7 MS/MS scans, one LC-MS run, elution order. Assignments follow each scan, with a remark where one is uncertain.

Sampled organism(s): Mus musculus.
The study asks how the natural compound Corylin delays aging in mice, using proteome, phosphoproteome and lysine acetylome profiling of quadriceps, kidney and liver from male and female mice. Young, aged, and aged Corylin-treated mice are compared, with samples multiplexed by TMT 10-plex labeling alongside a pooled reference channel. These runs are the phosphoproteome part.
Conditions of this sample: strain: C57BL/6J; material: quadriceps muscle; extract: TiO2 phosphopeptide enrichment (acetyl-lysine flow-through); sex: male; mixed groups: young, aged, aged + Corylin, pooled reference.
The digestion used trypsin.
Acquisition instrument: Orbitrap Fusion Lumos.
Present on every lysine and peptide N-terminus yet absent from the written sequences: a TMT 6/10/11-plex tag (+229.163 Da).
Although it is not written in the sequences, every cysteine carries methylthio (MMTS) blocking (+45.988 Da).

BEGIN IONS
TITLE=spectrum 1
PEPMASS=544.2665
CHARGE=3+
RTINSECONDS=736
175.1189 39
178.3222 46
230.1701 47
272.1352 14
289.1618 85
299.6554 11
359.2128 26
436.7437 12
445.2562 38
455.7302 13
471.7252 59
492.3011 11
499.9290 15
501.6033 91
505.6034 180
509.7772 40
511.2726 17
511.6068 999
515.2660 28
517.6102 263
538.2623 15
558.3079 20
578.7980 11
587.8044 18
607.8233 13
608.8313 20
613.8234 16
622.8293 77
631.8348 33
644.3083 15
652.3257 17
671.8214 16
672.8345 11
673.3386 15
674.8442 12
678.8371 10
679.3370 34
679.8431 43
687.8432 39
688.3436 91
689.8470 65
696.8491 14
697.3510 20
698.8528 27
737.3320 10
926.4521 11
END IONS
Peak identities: 175.12: y1 +R; 289.16: y2 +N; 445.26: y5++ +NKE; 509.78: y6++ +E; 359.21: b1 +E; 671.82: b7++; 272.14: y2-NH3; 436.74: y5-NH3++; 587.80: y8-H3PO4++; 515.27: b3-H3PO4; 644.31: b4-H3PO4; 558.31: b6-H3PO4++; 622.83: b7-H3PO4++; 511.61: prec-H3PO4+++; 538.26: prec-H2O+++; 230.17: tag ion
Proposed peptide: ESS(+79.97)ENKENR 50% / ES(+79.97)SENKENR 45%
Too few site-determining ions to place the modification firmly.

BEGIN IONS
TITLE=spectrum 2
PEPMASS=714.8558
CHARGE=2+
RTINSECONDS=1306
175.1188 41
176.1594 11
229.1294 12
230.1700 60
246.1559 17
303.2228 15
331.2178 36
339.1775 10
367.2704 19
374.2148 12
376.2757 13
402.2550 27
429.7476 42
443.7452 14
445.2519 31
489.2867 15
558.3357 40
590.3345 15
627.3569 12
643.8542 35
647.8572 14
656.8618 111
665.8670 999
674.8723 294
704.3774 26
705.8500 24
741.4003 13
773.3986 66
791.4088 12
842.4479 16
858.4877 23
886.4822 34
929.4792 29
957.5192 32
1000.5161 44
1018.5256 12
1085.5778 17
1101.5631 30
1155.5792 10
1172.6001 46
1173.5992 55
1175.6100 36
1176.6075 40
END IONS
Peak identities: 175.12: y1 +R; 246.16: y2 +A; 374.21: y3 +Q; 445.25: y4 +A; 558.34: y5 +I; 331.22: b1 +T; 402.26: b2 +A; 489.29: b3 +S; 590.33: b4 +T; 704.38: b5 +N; 229.13: y2-NH3; 627.36: y6-H3PO4; 741.40: y7-H3PO4; 842.45: y8-H3PO4; 929.48: y9-H3PO4; 1000.52: y10-H3PO4; 773.40: b6-H3PO4; 886.48: b7-H3PO4; 957.52: b8-H3PO4; 1085.58: b9-H3PO4; 303.22: a1; 665.87: prec-H3PO4++; 705.85: prec-H2O++; 230.17: tag ion
Proposed peptide: TASTNS(+79.97)IAQAR 99%
Theoretical neutral mass: 1427.6973 Da

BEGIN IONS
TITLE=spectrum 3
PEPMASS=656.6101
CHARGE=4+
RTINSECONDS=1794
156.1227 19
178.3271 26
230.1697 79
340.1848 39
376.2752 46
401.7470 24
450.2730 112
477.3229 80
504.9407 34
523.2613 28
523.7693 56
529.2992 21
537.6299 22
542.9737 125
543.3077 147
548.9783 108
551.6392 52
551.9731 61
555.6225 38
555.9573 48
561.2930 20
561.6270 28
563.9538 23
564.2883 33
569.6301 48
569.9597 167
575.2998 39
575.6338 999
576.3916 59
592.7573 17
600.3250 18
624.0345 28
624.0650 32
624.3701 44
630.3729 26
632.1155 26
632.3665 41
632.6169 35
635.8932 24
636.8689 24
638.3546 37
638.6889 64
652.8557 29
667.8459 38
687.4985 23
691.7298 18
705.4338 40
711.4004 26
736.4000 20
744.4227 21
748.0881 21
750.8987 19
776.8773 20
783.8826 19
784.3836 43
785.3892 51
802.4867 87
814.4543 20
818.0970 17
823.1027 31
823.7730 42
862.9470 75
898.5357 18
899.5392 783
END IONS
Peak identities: 376.28: y1 +K; 477.32: y2 +T; 576.39: y3 +V; 705.43: y4 +E; 802.49: y5 +P; 401.75: y5++; 899.54: y6 +P; 450.27: y6++; 711.40: y11++; 523.77: b4++; 504.94: b8+++; 862.95: b10++ +PD; 575.63: b10+++; 632.12: prec-H3PO4++++; 523.26: int(PGRPD); 230.17: tag ion; 632.37: prec-H3PO4++++ 13C; 632.62: prec-H3PO4++++ 13C2
Proposed peptide: TKY(+79.97)DRPGRPDPPEVTK 70% / T(+79.97)KYDRPGRPDPPEVTK 30%
Too few site-determining ions to place the modification firmly.

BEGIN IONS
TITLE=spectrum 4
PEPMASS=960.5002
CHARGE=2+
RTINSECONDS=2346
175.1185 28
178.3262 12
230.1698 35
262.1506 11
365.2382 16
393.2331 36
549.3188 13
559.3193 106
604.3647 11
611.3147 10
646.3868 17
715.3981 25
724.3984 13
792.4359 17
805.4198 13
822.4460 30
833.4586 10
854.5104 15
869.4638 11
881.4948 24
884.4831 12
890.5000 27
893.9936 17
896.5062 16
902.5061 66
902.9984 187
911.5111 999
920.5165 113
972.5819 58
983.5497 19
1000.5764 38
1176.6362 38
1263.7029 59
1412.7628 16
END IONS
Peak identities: 175.12: y1 +R; 262.15: y2 +S; 559.32: y5 +PSL; 393.23: b1 +Y; 646.39: b3 +PR; 1000.58: b7; 549.32: b8++ +P; 822.45: y8-H3PO4; 1176.64: y12-H3PO4; 715.40: y14-H3PO4++; 884.48: b6-NH3; 983.55: b7-NH3; 1263.70: b10-H3PO4; 724.40: b12-H3PO4++; 365.24: a1; 972.58: a7; 911.51: prec-H3PO4++; 230.17: tag ion
Proposed peptide: YPRPASVPPS(+79.97)PSLSR 99%
Theoretical neutral mass: 1918.9869 Da

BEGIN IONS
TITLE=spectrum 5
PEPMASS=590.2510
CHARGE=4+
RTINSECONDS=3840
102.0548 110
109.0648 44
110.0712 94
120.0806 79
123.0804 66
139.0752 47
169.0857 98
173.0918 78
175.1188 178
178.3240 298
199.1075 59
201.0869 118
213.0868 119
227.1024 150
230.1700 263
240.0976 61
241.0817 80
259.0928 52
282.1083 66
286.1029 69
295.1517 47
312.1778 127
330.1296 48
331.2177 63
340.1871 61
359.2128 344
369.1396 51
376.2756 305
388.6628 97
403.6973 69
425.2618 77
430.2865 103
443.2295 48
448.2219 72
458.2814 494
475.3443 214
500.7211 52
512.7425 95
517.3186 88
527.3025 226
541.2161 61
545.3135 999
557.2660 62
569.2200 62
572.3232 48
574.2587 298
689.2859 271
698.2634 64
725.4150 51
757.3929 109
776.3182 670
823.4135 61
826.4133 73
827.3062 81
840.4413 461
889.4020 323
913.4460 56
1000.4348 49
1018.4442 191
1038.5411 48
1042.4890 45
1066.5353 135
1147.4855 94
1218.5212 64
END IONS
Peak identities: 175.12: y1 +R; 312.18: y2 +H; 425.26: y3 +L; 574.26: y4 +C; 689.29: y5 +D; 776.32: y6 +S; 388.66: y6++; 889.40: y7 +L; 1018.44: y8 +E; 1147.49: y9 +E; 1218.52: y10 +A; 359.21: b1 +E; 458.28: b2 +V; 545.31: b3 +S; 757.39: b5 +PD; 295.15: y2-NH3; 1000.43: y8-H2O; 500.72: y8-H2O++; 527.30: b3-H2O; 826.41: b6-H3PO4; 913.45: b7-H3PO4; 1042.49: b8-H3PO4; 331.22: a1; 430.29: a2; 517.32: a3; 173.09: int(EA-CO); 201.09: int(EA); 213.09: int(PD); 241.08: int(EE-H2O); 259.09: int(EE); 330.13: int(EAE); 102.05: E immonium; 110.07: H immonium; 230.17: tag ion
Proposed peptide: EVSPDS(+79.97)SEAEELSDCLHR 60% / EVSPDSS(+79.97)EAEELSDCLHR 40%
Too few site-determining ions to place the modification firmly.

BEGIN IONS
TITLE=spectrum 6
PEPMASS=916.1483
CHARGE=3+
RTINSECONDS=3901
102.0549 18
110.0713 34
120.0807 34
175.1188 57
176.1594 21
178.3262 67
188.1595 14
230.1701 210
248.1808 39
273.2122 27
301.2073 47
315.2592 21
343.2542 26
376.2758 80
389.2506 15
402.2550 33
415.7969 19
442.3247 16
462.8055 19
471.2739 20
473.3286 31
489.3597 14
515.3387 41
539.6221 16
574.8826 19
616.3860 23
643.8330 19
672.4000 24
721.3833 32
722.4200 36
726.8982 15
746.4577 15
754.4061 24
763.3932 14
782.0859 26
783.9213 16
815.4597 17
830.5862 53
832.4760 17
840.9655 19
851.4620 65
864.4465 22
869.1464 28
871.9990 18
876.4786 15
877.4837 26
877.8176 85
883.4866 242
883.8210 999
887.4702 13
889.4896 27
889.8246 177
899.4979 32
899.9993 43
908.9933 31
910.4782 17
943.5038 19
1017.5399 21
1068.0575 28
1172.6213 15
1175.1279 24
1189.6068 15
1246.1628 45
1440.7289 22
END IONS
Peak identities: 175.12: y1 +R; 389.25: y3 +TI; 722.42: y6 +GLY; 851.46: y7 +E; 726.90: y10++ +KED; 783.92: y11++ +N; 908.99: y13++ +HL; 301.21: b1 +A; 402.26: b2 +T; 515.34: b3 +L; 616.39: b4 +T; 943.50: y14-H3PO4++; 832.48: b6-H3PO4; 899.50: b12-H3PO4++; 273.21: a1; 883.49: prec-H3PO4+++; 910.48: prec-NH3+++; 102.05: E immonium; 110.07: H immonium; 120.08: F immonium; 230.17: tag ion; 900.00: b12-H3PO4++ 13C
Proposed peptide: ATLTFS(+79.97)HLNKEDEGLYTIR 99%
Theoretical neutral mass: 2745.4144 Da

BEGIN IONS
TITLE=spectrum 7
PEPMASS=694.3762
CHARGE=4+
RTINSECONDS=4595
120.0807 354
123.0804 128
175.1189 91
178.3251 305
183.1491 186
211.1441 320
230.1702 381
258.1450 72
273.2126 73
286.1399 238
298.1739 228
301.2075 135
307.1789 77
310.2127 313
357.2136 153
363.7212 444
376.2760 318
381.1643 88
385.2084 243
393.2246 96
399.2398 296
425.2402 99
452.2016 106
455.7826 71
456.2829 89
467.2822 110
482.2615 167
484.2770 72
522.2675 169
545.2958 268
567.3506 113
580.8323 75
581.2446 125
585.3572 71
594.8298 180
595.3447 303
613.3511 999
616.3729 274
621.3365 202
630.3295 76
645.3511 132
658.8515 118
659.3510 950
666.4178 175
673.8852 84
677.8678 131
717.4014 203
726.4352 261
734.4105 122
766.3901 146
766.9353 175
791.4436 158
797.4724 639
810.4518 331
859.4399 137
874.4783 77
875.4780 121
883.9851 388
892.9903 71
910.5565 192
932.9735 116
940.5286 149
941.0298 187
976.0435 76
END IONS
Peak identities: 175.12: y1 +R; 393.22: y3 +FA; 522.27: y4 +E; 621.34: y5 +V; 791.44: y7 +GL; 766.39: y11++; 859.44: y13++ +SV; 932.97: y14++ +F; 301.21: b1 +A; 613.35: b4 +PSQ; 726.44: b5 +L; 797.47: b6 +A; 910.56: b7 +L; 874.48: y8-H3PO4; 616.37: y9-H3PO4++; 673.89: y10-H3PO4++; 766.94: y12-H3PO4++; 810.45: y13-H3PO4++; 883.99: y14-H3PO4++; 940.53: y15-H3PO4++; 976.04: y16-H3PO4++; 467.28: b3-H2O; 595.34: b4-H2O; 273.21: a1; 585.36: a4; 120.08: F immonium; 230.17: tag ion; 941.03: y15-H3PO4++ 13C
Proposed peptide: APSQLALFSVSDKT(+79.97)GLVEFAR 99%
Theoretical neutral mass: 2773.4821 Da